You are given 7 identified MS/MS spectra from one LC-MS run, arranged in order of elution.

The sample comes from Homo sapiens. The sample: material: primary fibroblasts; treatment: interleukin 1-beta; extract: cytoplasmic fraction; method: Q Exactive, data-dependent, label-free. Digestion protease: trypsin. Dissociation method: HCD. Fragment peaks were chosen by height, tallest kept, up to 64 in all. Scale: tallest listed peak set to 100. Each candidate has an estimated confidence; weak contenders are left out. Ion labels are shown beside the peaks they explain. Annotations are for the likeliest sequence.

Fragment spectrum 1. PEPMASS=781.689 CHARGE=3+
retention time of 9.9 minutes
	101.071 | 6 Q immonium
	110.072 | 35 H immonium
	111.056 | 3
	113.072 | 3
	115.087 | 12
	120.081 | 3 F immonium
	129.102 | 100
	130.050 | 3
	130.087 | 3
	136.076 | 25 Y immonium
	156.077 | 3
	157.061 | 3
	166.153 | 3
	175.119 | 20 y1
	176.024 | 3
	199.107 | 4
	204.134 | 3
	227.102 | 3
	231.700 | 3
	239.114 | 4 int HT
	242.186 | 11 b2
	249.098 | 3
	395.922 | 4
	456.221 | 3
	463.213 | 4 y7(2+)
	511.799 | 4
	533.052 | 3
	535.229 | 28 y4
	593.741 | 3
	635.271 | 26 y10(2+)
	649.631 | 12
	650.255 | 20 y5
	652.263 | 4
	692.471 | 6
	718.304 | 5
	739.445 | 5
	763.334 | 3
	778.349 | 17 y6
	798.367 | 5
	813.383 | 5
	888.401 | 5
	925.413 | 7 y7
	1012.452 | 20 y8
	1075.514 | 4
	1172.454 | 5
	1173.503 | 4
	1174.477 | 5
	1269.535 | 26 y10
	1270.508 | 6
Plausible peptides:
- LKTDQHTSYPC[Carbamidomethyl]SFKDC[Carbamidomethyl]AER (confidence 90%)

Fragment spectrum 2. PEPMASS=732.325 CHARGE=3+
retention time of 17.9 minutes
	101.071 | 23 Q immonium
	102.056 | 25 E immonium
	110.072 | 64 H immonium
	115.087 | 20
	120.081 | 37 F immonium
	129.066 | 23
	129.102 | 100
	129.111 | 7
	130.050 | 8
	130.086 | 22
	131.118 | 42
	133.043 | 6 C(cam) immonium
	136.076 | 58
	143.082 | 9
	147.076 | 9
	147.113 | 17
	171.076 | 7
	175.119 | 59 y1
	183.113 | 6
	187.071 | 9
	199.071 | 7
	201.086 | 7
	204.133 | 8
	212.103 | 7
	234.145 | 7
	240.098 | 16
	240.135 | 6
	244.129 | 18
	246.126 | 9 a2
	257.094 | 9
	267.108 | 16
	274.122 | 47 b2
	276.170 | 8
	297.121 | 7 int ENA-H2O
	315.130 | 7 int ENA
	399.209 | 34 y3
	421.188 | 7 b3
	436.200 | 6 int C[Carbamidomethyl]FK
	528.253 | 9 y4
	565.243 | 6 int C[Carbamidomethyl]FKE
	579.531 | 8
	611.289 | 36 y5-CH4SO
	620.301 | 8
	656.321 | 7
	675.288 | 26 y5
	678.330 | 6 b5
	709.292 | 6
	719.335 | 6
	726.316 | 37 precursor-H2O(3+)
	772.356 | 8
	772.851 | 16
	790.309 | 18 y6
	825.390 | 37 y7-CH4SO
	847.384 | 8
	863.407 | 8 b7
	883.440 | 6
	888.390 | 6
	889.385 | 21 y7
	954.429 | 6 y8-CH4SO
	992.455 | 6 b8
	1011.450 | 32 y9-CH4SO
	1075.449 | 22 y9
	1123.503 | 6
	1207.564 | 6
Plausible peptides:
- LC[Carbamidomethyl]FKENAEQGEVDM[Oxidation]ESHR (confidence 99%)

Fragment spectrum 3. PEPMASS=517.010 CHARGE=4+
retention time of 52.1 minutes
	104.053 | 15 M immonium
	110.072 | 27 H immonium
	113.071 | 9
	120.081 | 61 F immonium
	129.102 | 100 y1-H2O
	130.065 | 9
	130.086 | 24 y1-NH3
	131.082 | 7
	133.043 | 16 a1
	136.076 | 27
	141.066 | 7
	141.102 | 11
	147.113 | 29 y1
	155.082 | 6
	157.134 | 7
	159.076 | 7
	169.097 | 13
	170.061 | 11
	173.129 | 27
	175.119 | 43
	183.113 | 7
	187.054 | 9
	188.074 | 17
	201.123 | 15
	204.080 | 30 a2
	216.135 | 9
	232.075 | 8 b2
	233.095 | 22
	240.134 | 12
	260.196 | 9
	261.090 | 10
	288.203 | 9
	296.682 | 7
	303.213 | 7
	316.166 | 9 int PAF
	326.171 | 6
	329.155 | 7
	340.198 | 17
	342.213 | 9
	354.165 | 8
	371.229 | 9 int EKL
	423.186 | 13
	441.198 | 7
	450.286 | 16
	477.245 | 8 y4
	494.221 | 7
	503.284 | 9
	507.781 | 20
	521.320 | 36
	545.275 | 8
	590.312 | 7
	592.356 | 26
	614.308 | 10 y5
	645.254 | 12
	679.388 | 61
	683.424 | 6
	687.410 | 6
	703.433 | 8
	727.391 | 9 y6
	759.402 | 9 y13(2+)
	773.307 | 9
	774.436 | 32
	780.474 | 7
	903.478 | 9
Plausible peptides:
- C[Carbamidomethyl]ATSKPAFFAEKLHQAMK (confidence 90%)

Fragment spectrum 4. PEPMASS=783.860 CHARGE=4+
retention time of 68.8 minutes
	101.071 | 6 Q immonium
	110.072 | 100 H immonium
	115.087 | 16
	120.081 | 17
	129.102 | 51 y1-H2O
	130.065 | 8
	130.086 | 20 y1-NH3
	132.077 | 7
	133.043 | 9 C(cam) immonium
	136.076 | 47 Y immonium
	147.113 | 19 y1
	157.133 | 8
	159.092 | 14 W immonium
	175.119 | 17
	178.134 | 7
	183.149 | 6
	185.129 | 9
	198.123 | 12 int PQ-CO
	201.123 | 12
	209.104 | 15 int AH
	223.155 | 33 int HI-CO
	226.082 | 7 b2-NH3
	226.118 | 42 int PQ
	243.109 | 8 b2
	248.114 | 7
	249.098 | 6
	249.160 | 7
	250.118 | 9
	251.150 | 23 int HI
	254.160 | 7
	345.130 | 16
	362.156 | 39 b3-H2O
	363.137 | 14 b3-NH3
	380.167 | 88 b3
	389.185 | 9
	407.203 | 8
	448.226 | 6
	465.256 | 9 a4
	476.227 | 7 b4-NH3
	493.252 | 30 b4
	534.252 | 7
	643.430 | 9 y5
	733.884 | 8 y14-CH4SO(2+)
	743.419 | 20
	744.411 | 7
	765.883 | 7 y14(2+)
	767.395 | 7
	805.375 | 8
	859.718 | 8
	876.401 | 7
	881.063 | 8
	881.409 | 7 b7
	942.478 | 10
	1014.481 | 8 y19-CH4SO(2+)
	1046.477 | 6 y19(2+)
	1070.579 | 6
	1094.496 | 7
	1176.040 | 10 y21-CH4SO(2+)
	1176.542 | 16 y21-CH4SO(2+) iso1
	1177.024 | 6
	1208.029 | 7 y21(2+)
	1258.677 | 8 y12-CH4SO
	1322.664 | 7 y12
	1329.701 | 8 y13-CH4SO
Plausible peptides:
- NQHIPQYC[Carbamidomethyl]GSC[Carbamidomethyl]WAHASTSAM[Oxidation]ADRINIK (confidence 90%)

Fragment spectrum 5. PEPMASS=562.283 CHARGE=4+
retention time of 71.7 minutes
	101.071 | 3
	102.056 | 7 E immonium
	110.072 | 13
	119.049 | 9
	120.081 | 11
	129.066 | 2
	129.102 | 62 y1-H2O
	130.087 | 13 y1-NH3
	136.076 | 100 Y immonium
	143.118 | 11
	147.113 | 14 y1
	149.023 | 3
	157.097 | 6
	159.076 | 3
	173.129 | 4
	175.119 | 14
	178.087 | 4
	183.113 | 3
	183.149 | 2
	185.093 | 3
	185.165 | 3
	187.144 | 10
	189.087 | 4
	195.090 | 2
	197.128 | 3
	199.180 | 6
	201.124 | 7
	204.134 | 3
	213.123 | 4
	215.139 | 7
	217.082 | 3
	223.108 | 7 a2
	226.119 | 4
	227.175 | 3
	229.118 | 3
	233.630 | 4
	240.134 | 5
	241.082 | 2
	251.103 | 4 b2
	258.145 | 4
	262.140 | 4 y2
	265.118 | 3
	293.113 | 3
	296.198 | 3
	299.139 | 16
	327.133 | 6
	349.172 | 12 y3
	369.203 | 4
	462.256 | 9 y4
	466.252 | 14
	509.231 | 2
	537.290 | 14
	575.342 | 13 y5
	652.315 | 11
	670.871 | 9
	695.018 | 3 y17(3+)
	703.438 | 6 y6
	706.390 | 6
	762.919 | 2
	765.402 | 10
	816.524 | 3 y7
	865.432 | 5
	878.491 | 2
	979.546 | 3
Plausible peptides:
- YSEKEDKYEEEIKLLSDK (confidence 99%)

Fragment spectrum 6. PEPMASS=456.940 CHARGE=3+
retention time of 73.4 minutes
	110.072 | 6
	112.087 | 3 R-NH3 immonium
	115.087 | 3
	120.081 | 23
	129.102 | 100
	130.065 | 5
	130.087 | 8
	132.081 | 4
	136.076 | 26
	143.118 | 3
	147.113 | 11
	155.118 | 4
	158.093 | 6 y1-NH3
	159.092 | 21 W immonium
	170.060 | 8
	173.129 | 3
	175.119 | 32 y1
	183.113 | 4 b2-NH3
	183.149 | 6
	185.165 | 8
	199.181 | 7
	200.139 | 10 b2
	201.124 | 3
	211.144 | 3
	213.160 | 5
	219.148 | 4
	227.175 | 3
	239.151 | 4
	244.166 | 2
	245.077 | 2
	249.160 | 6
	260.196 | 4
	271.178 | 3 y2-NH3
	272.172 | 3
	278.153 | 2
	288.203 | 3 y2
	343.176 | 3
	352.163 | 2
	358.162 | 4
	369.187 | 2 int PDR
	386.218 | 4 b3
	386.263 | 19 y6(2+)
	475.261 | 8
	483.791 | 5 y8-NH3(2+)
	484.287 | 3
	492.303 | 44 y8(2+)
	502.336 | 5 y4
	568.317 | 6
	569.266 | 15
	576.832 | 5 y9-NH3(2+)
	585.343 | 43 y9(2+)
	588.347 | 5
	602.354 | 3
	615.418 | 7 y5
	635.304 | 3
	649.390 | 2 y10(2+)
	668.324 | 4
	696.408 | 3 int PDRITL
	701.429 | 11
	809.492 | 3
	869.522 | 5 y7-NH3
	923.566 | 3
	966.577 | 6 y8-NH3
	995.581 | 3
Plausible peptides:
- AKWPDRITLLR (confidence 99%)

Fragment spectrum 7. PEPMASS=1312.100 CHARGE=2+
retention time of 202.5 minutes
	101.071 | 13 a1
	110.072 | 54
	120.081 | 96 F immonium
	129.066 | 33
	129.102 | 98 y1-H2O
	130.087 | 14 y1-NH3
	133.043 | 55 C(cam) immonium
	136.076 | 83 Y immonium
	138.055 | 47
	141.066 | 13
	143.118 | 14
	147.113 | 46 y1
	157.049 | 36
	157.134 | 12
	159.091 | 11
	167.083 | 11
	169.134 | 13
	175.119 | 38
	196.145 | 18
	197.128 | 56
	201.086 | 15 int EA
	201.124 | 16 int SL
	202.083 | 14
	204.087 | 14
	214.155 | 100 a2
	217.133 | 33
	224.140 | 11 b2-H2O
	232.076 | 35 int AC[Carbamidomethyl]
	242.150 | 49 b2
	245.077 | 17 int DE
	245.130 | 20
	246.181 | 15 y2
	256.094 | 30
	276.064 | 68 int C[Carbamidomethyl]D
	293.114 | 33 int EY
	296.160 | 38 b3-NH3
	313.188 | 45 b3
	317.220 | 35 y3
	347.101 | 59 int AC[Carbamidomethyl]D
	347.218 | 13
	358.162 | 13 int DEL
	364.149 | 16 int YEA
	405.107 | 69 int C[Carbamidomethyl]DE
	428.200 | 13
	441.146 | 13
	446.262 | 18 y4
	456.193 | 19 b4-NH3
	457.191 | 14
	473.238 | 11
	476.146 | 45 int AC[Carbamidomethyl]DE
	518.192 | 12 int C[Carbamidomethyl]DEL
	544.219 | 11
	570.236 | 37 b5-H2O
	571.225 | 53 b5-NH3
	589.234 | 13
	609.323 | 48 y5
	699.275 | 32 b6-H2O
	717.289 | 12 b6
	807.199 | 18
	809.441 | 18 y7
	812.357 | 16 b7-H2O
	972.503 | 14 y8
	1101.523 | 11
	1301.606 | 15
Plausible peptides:
- QIAC[Carbamidomethyl]DELFTNEAEEYSLYEAVK as its M+1 isotope (confidence 90%)